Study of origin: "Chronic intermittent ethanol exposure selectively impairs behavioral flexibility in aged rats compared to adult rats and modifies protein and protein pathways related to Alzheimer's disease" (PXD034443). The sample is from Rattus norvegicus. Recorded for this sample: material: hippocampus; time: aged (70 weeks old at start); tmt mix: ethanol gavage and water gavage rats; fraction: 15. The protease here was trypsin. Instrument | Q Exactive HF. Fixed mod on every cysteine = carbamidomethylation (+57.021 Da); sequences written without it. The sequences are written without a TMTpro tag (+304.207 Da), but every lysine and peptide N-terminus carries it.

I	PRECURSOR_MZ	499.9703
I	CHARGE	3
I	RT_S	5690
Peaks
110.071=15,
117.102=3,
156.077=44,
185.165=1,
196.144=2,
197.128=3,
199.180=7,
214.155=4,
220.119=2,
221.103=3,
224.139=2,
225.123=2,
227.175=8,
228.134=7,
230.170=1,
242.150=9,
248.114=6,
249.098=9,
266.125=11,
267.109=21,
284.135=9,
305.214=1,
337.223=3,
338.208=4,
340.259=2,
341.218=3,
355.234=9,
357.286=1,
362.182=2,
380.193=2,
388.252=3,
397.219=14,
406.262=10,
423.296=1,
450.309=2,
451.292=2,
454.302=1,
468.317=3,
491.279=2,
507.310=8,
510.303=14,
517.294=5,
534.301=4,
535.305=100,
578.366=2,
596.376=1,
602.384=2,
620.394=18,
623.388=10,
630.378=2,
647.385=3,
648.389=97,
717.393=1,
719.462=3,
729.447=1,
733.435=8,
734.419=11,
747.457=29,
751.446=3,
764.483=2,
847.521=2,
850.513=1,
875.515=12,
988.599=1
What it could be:
1. TEIVQLLLQH: confident, 99%
Modifications: only the fixed ones
Calculated mass: 1496.8887 Da
Precursor mass error: +0.2 ppm
Explained intensity: 87%
Cleavages seen: 9 of 9
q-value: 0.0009
Marked peaks: {"y1": 156.077, "y2": 284.135, "y3": 397.219, "y4": 510.303, "y5": 623.388, "y6": 751.446, "y7": 850.513, "b1": 406.262, "b2": 535.305, "b3": 648.389, "b4": 747.457, "b5": 875.515, "b6": 988.599, "y2-H2O": 266.125, "y2-NH3": 267.109, "y3-NH3": 380.193, "y6-NH3": 734.419, "b2-H2O": 517.294, "b3-H2O": 630.378, "b4-H2O": 729.447, "a2": 507.310, "a3": 620.394, "a4": 719.462, "a5": 847.521, "internal LL-CO": 199.180, "internal QL-CO": 214.155, "internal LL": 227.175, "internal VQ": 228.134, "internal QL": 242.150, "internal LLL": 340.259, "internal IVQ": 341.218, "internal QLL": 355.234, "internal IVQL": 454.302, "internal QLLL": 468.317, "immonium H": 110.071, "intact tag": 305.214}